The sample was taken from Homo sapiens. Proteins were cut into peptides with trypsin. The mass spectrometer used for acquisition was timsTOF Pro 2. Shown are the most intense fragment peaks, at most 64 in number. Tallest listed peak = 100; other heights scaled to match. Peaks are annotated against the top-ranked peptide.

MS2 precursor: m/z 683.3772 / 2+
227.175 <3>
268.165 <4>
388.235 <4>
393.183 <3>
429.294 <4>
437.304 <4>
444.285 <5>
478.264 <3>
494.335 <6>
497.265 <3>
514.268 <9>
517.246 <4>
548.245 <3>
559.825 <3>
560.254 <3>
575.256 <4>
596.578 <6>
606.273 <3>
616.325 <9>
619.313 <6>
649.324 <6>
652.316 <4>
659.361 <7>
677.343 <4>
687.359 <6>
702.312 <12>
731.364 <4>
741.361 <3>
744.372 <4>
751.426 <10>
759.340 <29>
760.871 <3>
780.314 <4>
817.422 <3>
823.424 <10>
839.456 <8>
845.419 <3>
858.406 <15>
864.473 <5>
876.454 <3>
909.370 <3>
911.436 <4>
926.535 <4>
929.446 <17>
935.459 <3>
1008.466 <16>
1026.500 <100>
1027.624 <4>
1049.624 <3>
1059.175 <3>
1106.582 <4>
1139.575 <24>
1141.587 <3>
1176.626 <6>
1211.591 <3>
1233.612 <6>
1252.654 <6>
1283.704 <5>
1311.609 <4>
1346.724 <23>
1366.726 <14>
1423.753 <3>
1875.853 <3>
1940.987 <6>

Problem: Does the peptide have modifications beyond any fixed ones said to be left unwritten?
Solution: No.

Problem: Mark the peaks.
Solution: 548.245 is y5; 702.312 is y7; 759.340 is y8; 858.406 is y9; 929.446 is y10; 1026.500 is y11; 1139.575 is y12; 1252.654 is y13; 227.175 is b2; 437.304 is b4; 393.183 is y4-H2O; 911.436 is y10-H2O; 268.165 is int(PAV)

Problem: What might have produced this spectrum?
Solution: LLLPAVGPGHAGTY, 99%